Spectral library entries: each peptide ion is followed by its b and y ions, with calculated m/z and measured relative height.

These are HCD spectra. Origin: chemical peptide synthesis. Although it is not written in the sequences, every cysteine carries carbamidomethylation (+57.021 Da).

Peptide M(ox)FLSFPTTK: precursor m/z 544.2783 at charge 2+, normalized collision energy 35
147.113 (130) = y1+,
248.160 (310) = y2+,
295.111 (270) = b2+,
297.168 (10) = y5++,
349.208 (90) = y3+,
408.195 (230) = b3+,
446.261 (999) = y4+,
495.227 (10) = b4+,
593.329 (210) = y5+,
680.361 (480) = y6+,
793.445 (330) = y7+,
940.514 (90) = y8+

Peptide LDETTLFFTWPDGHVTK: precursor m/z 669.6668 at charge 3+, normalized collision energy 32
147.113 (40) = y1+,
229.118 (280) = b2+,
248.160 (70) = y2+,
347.229 (40) = y3+,
358.161 (70) = b3+,
377.198 (210) = y7++,
459.209 (20) = b4+,
470.238 (30) = y8++,
484.288 (20) = y4+,
541.309 (200) = y5+,
560.256 (40) = b5+,
656.336 (100) = y6+,
667.830 (20) = y11++,
673.340 (40) = b6+,
753.389 (999) = y7+,
820.409 (30) = b7+,
939.468 (220) = y8+,
1040.516 (200) = y9+,
1187.584 (150) = y10+,
1334.653 (90) = y11+,
1447.737 (20) = y12+

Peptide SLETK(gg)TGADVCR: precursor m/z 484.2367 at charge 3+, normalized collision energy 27
175.119 (90) = y1+,
201.123 (709) = b2+,
217.613 (20) = y3++,
275.126 (20) = y4++,
310.645 (30) = y5++,
330.166 (100) = b3+,
335.150 (290) = y2+,
339.155 (20) = y6++,
389.679 (50) = y7++,
416.214 (20) = b7++,
431.214 (40) = b4+,
434.218 (400) = y3+,
510.748 (430) = y8++,
549.245 (669) = y4+,
561.272 (569) = y9++,
620.282 (290) = y5+,
625.793 (370) = y10++,
673.352 (50) = b5+,
677.304 (999) = y6+,
682.335 (60) = y11++,
774.399 (10) = b6+,
778.351 (909) = y7+,
831.421 (10) = b7+,
1020.489 (60) = y8+

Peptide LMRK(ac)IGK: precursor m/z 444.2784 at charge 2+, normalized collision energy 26
147.113 (529) = y1+,
204.134 (769) = y2+,
245.132 (30) = b2+,
286.173 (40) = b4++,
317.218 (180) = y3+,
387.736 (440) = y6++,
401.233 (340) = b3+,
487.324 (80) = y4+,
571.338 (360) = b4+,
643.425 (340) = y5+,
684.423 (999) = b5+,
741.444 (989) = b6+,
774.465 (310) = y6+

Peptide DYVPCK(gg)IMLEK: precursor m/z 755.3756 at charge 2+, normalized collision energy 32
147.113 (90) = y1+,
276.155 (70) = y2+,
279.098 (759) = b2+,
378.166 (30) = b3+,
389.239 (50) = y3+,
518.270 (20) = y7++,
520.280 (70) = y4+,
566.796 (949) = y8++,
616.331 (70) = y9++,
633.364 (60) = y5+,
875.502 (80) = y6+,
1035.533 (130) = y7+,
1132.585 (999) = y8+,
1231.654 (40) = y9+

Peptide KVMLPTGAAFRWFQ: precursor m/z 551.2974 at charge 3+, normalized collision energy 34
147.076 (829) = y1+,
228.171 (70) = b2+,
294.145 (80) = y2+,
335.701 (40) = b6++,
359.211 (110) = b3+,
472.295 (999) = b4+,
569.348 (70) = b5+,
586.834 (210) = b11++,
636.325 (230) = y4+,
670.396 (80) = b6+,
679.874 (180) = b12++,
727.417 (529) = b7+,
753.408 (100) = b13++,
783.394 (689) = y5+,
798.454 (380) = b8+,
854.431 (569) = y6+,
869.491 (80) = b9+,
925.468 (110) = y7+,
982.489 (320) = y8+,
1083.537 (70) = y9+

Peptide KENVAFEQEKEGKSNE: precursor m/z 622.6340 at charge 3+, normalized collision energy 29
148.060 (320) = y1+,
258.145 (280) = b2+,
262.103 (400) = y2+,
271.650 (80) = b5++,
345.184 (40) = b6++,
349.135 (240) = y3+,
372.188 (160) = b3+,
396.198 (439) = y7++,
409.706 (160) = b7++,
460.720 (120) = y8++,
471.256 (439) = b4+,
473.735 (40) = b8++,
477.230 (120) = y4+,
524.749 (240) = y9++,
534.252 (599) = y5+,
538.256 (80) = b9++,
542.293 (760) = b5+,
589.270 (240) = y10++,
602.304 (120) = b10++,
662.804 (439) = y11++,
663.294 (999) = y6+,
666.825 (240) = b11++,
689.362 (560) = b6+,
695.336 (120) = b12++,
698.323 (999) = y12++,
747.857 (320) = y13++,
759.383 (280) = b13++,
791.389 (560) = y7+,
802.899 (120) = b14++,
804.879 (839) = y14++,
818.404 (400) = b7+,
859.921 (40) = b15++,
869.400 (760) = y15++,
920.432 (240) = y8+,
946.463 (160) = b8+,
1048.491 (160) = y9+,
1075.505 (200) = b9+,
1177.533 (80) = y10+

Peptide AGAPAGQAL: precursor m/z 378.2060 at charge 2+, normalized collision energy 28
129.066 (330) = b2+,
132.102 (999) = y1+,
200.103 (160) = b3+,
203.139 (450) = y2+,
297.156 (160) = b4+,
368.193 (180) = b5+,
425.214 (509) = b6+,
553.273 (310) = b7+,
556.309 (230) = y6+,
624.310 (120) = b8+

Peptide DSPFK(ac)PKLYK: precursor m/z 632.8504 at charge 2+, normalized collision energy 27
147.113 (40) = y1+,
203.066 (30) = b2+,
310.176 (40) = y2+,
423.260 (20) = y3+,
447.187 (10) = b4+,
483.295 (20) = y7++,
531.821 (999) = y8++,
575.337 (210) = y9++,
617.293 (50) = b5+,
648.408 (180) = y5+,
818.513 (60) = y6+,
955.525 (30) = b8+,
965.582 (50) = y7+,
1062.635 (70) = y8+,
1118.588 (30) = b9+

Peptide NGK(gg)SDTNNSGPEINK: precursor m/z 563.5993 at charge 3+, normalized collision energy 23
147.113 (100) = y1+,
172.072 (60) = b2+,
261.156 (270) = y2+,
300.671 (170) = y5++,
329.182 (130) = y6++,
372.698 (130) = y7++,
374.240 (110) = y3+,
414.210 (190) = b3+,
429.719 (150) = y8++,
473.205 (300) = b8++,
486.741 (100) = y9++,
501.242 (100) = b4+,
516.721 (230) = b9++,
545.231 (110) = b10++,
600.335 (450) = y5+,
616.269 (100) = b5+,
638.294 (230) = y12++,
657.357 (999) = y6+,
717.316 (110) = b6+,
744.389 (849) = y7+,
787.874 (190) = y14++,
831.359 (120) = b7+,
858.432 (220) = y8+